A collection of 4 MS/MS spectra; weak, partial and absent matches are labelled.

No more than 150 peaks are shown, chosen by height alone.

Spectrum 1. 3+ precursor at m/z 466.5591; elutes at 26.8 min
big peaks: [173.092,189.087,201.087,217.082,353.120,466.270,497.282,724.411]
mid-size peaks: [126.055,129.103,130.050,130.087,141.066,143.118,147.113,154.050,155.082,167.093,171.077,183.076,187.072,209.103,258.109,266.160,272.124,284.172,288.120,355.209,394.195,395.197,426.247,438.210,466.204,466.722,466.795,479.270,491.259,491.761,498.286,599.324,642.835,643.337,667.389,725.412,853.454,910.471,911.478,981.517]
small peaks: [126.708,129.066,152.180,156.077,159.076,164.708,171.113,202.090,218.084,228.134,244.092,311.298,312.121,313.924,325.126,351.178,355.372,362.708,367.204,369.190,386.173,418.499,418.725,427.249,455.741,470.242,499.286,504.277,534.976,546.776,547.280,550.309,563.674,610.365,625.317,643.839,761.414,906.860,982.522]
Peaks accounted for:
147.113  y1 +K
284.172  y2 +H
355.209  y3 +A
426.247  y4 +A
497.282  y5 +A
610.365  y6 +L
667.389  y7 +G
724.411  y8 +G
362.708  y8++
853.454  y9 +E
910.471  y10 +G
455.741  y10++
981.517  y11 +A
491.259  y11++
217.082  b2 +SE
288.120  b3 +A
129.103  y1-H2O
130.087  y1-NH3
266.160  y2-H2O
546.776  y12-H2O++
189.087  a2
129.066  internal-AG
143.118  internal-GL-CO
159.076  internal-GE-CO
171.113  internal-GL
173.092  internal-EA-CO
183.076  internal-EA-H2O
187.072  internal-GE
201.087  internal-EA
209.103  internal-AH
228.134  internal-GGL
244.092  internal-GEG
258.109  internal-EAG
272.124  internal-AEA
351.178  internal-AAAH
202.090  internal-EA iso1
218.084  b2 iso1
427.249  y4 iso1
491.761  y11++ iso1
498.286  y5 iso1
499.286  y5 iso2
547.280  y12-H2O++ iso1
725.412  y8 iso1
911.478  y10 iso1
982.522  y11 iso1
Call: SEAEAGEGGLAAAHK (prob. 0.99)
Chemical formula: C57H92N18O23
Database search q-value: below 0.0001
Protein's organism: Trichoplusia ni

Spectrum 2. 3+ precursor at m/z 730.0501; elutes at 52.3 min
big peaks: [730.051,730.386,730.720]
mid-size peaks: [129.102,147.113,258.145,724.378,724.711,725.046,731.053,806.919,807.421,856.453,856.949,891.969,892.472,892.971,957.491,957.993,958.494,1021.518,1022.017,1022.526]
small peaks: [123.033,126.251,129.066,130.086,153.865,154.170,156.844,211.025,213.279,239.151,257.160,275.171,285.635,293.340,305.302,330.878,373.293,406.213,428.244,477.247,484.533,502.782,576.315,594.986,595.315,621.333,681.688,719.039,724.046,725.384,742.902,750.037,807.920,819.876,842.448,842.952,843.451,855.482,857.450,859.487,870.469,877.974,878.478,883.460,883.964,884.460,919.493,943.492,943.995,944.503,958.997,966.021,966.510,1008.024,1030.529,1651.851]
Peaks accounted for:
147.113  y1 +K
275.171  y2 +Q
406.213  y3 +M
477.247  y4 +A
576.315  y5 +V
855.482  b7
428.244  b7++
621.333  b10++ +KEE
806.919  b13++ +ELE
856.453  b14++ +V
891.969  b15++ +A
957.491  b16++ +M
1021.518  b17++ +Q
129.102  y1-H2O
130.086  y1-NH3
257.160  y2-H2O
258.145  y2-NH3
883.460  b15-NH3++
724.046  precursor-H2O+++
724.378  precursor-NH3+++
730.051  precursor+++
724.711  precursor-NH3+++ iso1
725.046  precursor-NH3+++ iso2
725.384  precursor-NH3+++ iso3
730.386  precursor+++ iso1
730.720  precursor+++ iso2
731.053  precursor+++ iso3
807.421  b13++ iso1
807.920  b13++ iso2
856.949  b14++ iso1
857.450  b14++ iso2
883.964  b15-NH3++ iso1
884.460  b15-NH3++ iso2
892.472  b15++ iso1
892.971  b15++ iso2
957.993  b16++ iso1
958.494  b16++ iso2
958.997  b16++ iso3
1022.017  b17++ iso1
1022.526  b17++ iso2
Call: LSRQVRDKEEELEVAMQK (prob. 0.90)
Chemical formula: C91H158N28O32S
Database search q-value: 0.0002
Protein's organism: Trichoplusia ni

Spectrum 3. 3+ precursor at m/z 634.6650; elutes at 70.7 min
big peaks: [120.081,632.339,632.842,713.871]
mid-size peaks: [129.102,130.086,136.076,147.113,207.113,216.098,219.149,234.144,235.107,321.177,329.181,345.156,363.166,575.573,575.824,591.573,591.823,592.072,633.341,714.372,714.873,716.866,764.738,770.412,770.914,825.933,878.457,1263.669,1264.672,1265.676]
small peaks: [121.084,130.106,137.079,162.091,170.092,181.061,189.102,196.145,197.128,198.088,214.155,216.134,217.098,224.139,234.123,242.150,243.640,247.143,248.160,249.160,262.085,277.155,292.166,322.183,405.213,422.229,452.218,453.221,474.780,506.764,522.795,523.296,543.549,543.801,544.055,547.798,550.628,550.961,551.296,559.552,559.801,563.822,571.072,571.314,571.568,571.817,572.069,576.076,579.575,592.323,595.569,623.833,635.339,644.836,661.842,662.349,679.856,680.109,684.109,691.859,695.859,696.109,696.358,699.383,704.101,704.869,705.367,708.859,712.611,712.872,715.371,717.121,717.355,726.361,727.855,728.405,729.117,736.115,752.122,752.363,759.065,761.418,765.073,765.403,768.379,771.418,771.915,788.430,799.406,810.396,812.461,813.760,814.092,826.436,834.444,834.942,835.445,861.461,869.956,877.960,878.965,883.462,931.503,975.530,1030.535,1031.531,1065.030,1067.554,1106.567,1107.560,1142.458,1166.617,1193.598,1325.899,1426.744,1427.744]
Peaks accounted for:
147.113  y1 +K
234.144  y2 +S
321.177  y3 +S
452.218  y4 +M
810.396  y8
1067.554  y10 +TR
1166.617  y11 +V
1263.669  y12 +P
632.339  y12++
1426.744  y13 +Y
713.871  y13++
770.412  y14++ +L
834.444  y15++ +Q
877.960  y16++ +S
235.107  b2 +FS
363.166  b3 +Q
129.102  y1-H2O
130.086  y1-NH3
216.134  y2-H2O
705.367  y7-H2O
623.833  y12-NH3++
704.869  y13-H2O++
217.098  b2-H2O
345.156  b3-H2O
207.113  a2
197.128  internal-PV
198.088  internal-SQ-H2O
214.155  internal-QL-CO
216.098  internal-SQ
242.150  internal-QL
249.160  internal-LY-CO
277.155  internal-LY
329.181  internal-SQL
405.213  internal-QLY
120.081  imm(F)
136.076  imm(Y)
121.084  imm(F) iso1
130.106  y1-H2O iso1
137.079  imm(Y) iso1
322.183  y3 iso1
453.221  y4 iso1
632.842  y12++ iso1
633.341  y12++ iso2
714.372  y13++ iso1
714.873  y13++ iso2
715.371  y13++ iso3
770.914  y14++ iso1
771.418  y14++ iso2
771.915  y14++ iso3
834.942  y15++ iso1
835.445  y15++ iso2
878.457  y16++ iso1
878.965  y16++ iso2
1264.672  y12 iso1
1265.676  y12 iso2
1427.744  y13 iso1
Call: FSQLYPVTRSASIMSSK (prob. 0.99)
Chemical formula: C84H136N22O26S
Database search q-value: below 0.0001
Protein's organism: Trichoplusia ni

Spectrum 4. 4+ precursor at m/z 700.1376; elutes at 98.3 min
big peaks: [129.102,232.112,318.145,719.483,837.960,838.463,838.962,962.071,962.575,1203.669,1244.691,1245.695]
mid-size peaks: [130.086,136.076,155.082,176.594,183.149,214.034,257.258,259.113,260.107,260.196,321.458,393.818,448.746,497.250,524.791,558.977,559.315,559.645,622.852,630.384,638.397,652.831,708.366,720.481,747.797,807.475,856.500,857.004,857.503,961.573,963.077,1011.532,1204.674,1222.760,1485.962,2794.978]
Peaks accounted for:
260.196  y2 +LK
638.397  y5 +HQL
524.791  y8++ +HC(cam)I
1244.691  y10 +PV
622.852  y10++
837.960  y14++
558.977  y14+++
129.102  y1-H2O
130.086  y1-NH3
318.145  internal-PGY
136.076  imm(Y)
559.315  y14+++ iso1
559.645  y14+++ iso2
838.463  y14++ iso1
838.962  y14++ iso2
1245.695  y10 iso1
Call: VPVTANLNSNIPGYLPVHC(cam)IHQLLK (prob. 0.60)

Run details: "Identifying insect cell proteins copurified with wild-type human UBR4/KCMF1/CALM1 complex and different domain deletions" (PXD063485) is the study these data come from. The sample material stems from Trichoplusia ni. Proteins were cut into peptides with trypsin. Data were collected with HCD fragmentation on Orbitrap Exploris 480.